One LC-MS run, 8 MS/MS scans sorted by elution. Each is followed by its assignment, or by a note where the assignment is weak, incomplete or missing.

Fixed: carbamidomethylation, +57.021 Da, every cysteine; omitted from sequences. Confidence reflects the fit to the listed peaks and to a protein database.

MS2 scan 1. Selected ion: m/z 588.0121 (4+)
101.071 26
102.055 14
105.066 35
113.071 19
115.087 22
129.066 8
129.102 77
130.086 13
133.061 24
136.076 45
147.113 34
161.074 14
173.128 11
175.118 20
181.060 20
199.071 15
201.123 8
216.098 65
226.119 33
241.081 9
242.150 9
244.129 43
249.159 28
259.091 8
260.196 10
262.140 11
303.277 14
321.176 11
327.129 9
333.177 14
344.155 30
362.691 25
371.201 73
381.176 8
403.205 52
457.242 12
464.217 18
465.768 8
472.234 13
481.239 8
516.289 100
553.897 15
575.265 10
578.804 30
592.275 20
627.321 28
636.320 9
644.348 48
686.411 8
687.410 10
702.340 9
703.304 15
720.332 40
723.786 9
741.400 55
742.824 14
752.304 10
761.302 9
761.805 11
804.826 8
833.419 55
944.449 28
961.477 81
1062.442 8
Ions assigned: 101.071 (immonium Q) | 102.055 (immonium E) | 161.074 (a2) | 175.118 (y1) | 362.691 (y6-NH3²⁺) | 371.201 (y6²⁺) | 403.205 (y3) | 516.289 (y4) | 627.321 (y5-NH3) | 644.348 (y5) | 723.786 (b13-H2O²⁺) | 741.400 (y6) | 752.304 (b14-H2O²⁺) | 761.302 (b14²⁺) | 761.805 (b14²⁺ isotope) | 804.826 (b15²⁺) | 1062.442 (b9)
Plausible peptides:
1) GMKDDKEEEEDGTGSPQLNNR 0.90
Probable second peptide in the scan: SQQIQQMADK (2+), giving 147.113 (y1) | 216.098 (b2) | 262.140 (y2) | 333.177 (y3) | 344.155 (b3) | 457.242 (b4) | 464.217 (y4) | 592.275 (y5) | 720.332 (y6) | 833.419 (y7) | 961.477 (y8)

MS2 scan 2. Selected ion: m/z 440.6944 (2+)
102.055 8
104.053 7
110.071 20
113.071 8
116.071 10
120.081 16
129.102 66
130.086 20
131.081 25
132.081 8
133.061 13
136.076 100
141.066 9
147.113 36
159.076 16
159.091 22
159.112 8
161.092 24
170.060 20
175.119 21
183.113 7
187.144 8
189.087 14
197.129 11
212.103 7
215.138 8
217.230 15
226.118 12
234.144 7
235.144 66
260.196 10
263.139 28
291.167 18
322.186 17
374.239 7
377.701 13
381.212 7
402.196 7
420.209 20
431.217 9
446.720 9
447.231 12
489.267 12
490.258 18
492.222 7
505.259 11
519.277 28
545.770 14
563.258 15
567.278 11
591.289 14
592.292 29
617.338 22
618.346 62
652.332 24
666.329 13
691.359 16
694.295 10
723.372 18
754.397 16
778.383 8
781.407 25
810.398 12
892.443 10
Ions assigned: 104.053 (immonium M) | 129.102 (y1-H2O) | 130.086 (y1-NH3) | 147.113 (y1) | 159.091 (immonium W) | 492.222 (y4) | 563.258 (y5) | 694.295 (y6)
Plausible peptides:
1) WMACANK 0.90

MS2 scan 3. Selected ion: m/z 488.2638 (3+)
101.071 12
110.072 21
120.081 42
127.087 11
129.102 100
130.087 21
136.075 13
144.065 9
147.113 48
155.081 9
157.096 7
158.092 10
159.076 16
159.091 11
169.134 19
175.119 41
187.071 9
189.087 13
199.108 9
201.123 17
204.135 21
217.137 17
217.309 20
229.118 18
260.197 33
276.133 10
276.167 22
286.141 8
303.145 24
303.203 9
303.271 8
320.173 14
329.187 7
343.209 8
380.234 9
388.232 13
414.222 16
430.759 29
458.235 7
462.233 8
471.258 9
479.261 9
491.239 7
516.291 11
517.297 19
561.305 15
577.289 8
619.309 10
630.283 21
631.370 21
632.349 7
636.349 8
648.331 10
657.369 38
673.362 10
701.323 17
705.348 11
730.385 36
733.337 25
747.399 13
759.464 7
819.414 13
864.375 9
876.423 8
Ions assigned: 110.072 (immonium H) | 158.092 (y1-NH3) | 175.119 (y1) | 388.232 (y3) | 414.222 (y8²⁺) | 636.349 (b6) | 673.362 (y6) | 730.385 (y7)
Plausible peptides:
1) HKEAIGPGGEVVNR 0.90

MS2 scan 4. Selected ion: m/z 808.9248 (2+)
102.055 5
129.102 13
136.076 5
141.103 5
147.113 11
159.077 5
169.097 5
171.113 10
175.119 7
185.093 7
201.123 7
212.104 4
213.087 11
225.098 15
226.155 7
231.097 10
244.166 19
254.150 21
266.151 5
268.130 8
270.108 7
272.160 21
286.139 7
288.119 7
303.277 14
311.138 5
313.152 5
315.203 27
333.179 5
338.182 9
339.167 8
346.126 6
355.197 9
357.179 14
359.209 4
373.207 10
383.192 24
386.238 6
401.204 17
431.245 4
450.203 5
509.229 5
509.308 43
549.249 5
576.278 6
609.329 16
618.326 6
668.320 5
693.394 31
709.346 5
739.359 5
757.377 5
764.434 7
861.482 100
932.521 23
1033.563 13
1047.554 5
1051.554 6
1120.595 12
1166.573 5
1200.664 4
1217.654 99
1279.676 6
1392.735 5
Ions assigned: 129.102 (y1-H2O) | 136.076 (immonium Y) | 147.113 (y1) | 225.098 (b2) | 226.155 (y2-H2O) | 244.166 (y2) | 338.182 (b3) | 1051.554 (y9) | 1166.573 (y10) | 1279.676 (y11)
Plausible peptides:
1) SHILDSSIYSNRPK 0.90

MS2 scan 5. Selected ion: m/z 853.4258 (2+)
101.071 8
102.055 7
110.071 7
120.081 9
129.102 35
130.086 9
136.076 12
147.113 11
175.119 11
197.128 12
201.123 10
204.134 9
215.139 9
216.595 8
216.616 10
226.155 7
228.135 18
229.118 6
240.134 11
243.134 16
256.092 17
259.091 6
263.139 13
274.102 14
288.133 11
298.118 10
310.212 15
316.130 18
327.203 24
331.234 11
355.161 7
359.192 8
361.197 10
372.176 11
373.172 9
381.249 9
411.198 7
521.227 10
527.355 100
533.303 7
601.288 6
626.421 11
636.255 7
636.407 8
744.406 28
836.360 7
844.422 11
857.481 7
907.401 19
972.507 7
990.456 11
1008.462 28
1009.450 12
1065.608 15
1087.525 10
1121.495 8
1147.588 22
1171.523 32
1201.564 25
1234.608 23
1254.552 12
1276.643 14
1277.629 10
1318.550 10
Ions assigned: 102.055 (a1) | 120.081 (immonium F) | 129.102 (y1-H2O) | 130.086 (y1-NH3) | 147.113 (y1) | 204.134 (y2) | 240.134 (b2-H2O) | 355.161 (b3-H2O) | 373.172 (b3) | 601.288 (b5-H2O) | 744.406 (y6) | 844.422 (prec-H2O²⁺) | 857.481 (y7) | 972.507 (y8) | 1087.525 (y9) | 1234.608 (y10)
Plausible peptides:
1) EKDVFDDIPKWEGK 0.99

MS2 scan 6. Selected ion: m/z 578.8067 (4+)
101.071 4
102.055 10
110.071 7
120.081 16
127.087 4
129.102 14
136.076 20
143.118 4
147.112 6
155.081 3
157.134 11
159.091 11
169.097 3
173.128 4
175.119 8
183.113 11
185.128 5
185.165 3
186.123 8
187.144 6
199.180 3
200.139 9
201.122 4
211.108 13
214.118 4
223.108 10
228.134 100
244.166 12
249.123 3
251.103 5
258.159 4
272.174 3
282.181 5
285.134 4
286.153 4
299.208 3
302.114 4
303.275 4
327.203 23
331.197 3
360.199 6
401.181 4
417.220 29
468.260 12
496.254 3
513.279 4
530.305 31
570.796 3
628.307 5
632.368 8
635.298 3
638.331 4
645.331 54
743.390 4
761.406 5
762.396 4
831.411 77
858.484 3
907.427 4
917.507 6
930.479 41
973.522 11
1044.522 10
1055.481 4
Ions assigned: 101.071 (immonium Q) | 102.055 (immonium E) | 120.081 (immonium F) | 129.102 (y1-H2O) | 136.076 (immonium Y) | 147.112 (y1) | 244.166 (y2) | 282.181 (b3-NH3) | 299.208 (b3) | 331.197 (y3) | 638.331 (b11²⁺) | 743.390 (y7-H2O) | 761.406 (y7) | 917.507 (b8)
Plausible peptides:
1) KVAEQTFIKDDYLETISSPK 0.90
Probable second peptide in the scan: LNVWDIGGQR (2+), giving 175.119 (y1) | 228.134 (b2) | 327.203 (b3) | 360.199 (y3) | 417.220 (y4) | 513.279 (b4) | 530.305 (y5) | 628.307 (b5) | 645.331 (y6) | 831.411 (y7) | 930.479 (y8) | 1044.522 (y9)

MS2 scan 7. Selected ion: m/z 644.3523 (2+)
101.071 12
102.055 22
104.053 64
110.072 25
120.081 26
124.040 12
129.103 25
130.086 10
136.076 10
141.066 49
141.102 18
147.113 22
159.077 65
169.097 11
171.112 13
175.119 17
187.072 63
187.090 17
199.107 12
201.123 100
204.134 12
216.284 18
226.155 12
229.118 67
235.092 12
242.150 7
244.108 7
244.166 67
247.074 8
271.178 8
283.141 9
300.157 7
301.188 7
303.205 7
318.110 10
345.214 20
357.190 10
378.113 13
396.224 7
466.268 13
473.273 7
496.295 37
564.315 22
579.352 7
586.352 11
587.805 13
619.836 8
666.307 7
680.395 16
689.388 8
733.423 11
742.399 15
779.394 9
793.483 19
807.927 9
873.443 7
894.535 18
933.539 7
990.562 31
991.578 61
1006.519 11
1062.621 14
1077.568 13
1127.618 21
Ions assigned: 101.071 (immonium Q) | 102.055 (immonium E) | 120.081 (immonium F) | 129.103 (y1-H2O) | 130.086 (y1-NH3) | 147.113 (y1) | 396.224 (b4) | 587.805 (y10²⁺) | 666.307 (y5) | 779.394 (y6) | 1006.519 (y8)
Plausible peptides:
1) IPANLLDQFEK 0.45
2) LPANLLDQFEK 0.45

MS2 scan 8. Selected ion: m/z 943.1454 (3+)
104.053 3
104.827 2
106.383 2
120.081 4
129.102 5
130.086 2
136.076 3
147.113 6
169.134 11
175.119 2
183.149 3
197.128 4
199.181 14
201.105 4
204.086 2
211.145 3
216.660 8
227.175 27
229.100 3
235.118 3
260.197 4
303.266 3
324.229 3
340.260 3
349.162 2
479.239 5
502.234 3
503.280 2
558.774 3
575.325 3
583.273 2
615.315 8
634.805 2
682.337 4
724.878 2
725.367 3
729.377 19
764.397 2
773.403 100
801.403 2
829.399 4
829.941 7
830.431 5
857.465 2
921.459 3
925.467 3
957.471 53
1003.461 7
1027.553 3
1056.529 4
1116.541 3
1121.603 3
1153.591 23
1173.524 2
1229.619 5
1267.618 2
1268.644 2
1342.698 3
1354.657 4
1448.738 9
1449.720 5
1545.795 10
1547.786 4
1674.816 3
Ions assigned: 104.053 (immonium M) | 129.102 (y1-H2O) | 130.086 (y1-NH3) | 147.113 (y1) | 169.134 (internal-PV-CO) | 183.149 (internal-IP-CO) | 197.128 (internal-PV) | 199.181 (a2) | 201.105 (internal-PM-CO) | 211.145 (internal-IP) | 227.175 (b2) | 229.100 (internal-PM) | 235.118 (internal-PH) | 324.229 (b3) | 349.162 (internal-PHN) | 479.239 (y8²⁺) | 503.280 (y4) | 575.325 (b5) | 583.273 (internal-PEVQE) | 615.315 (b12²⁺) | 729.377 (y6) | 829.399 (b16-NH3²⁺) | 857.465 (b8) | 957.471 (y8) | 1027.553 (b10) | 1056.529 (y9) | 1153.591 (y10) | 1229.619 (b12) | 1267.618 (y11) | 1342.698 (b13) | 1354.657 (y12) | 1674.816 (b16)
Plausible peptides:
1) LIPHNPNAGLSDLMSNPVPMPEVQEK 0.99
Probable second peptide in the scan: LLLPPTESGSESSITILK (2+), giving 260.197 (y2) | 340.260 (b3) | 1121.603 (y11) | 1448.738 (y14) | 1545.795 (y15)

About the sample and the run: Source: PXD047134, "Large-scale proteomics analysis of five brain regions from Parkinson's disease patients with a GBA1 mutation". Sample: Homo sapiens. Non-targeted proteomics of post-mortem brain tissue from Parkinson's disease patients with a GBA1 mutation, idiopathic Parkinson's disease patients and matched controls. The study asks how protein levels and pathways differ between these groups across five brain regions. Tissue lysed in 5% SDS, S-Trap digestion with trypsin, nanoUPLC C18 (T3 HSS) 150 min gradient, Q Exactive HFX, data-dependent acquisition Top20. Sample details: material: brain tissue; clinical group: idiopathic Parkinson's disease. The proteins had been digested by trypsin. Fragmentation used: HCD.